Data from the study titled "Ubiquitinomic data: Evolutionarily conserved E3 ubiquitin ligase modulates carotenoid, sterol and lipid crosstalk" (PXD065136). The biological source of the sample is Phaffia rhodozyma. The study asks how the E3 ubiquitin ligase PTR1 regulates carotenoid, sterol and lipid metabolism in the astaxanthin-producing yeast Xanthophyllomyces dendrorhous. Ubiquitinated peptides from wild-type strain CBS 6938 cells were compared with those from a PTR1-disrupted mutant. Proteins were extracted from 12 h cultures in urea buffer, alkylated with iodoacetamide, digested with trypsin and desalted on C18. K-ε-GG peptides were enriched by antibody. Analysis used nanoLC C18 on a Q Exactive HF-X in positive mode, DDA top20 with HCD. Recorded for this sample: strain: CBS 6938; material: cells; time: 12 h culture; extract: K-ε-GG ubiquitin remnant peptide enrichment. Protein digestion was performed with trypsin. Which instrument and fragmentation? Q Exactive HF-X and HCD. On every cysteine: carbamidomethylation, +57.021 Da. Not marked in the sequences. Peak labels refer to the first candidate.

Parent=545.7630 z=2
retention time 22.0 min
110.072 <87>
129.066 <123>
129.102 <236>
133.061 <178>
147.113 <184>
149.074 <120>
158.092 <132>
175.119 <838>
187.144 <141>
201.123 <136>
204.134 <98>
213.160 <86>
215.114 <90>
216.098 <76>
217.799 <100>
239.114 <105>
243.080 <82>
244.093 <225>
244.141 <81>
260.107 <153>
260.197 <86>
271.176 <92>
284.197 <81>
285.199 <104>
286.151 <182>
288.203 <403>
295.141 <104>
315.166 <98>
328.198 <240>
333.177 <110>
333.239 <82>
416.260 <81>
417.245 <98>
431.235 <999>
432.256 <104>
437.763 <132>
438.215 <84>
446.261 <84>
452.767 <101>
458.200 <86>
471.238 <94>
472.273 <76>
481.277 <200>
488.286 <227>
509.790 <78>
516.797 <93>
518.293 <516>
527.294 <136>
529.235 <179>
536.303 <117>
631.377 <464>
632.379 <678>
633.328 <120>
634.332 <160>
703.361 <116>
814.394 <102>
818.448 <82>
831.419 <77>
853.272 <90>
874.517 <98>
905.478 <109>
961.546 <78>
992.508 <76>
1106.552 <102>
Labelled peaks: 129.10 (y1-H2O) | 147.11 (y1) | 243.08 (b2-NH3) | 260.11 (b2) | 260.20 (y2) | 446.26 (y4) | 471.24 (y9-H2O^2+) | 703.36 (y7) | 814.39 (y8-NH3) | 831.42 (y8)
Putative peptide: MQQAGEDALK (prob. 0.90)
Mods: none
Elemental formula: C44H75N13O17S
Mass error: -0.9 ppm
Explained intensity: 11%
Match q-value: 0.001
Species: Phaffia rhodozyma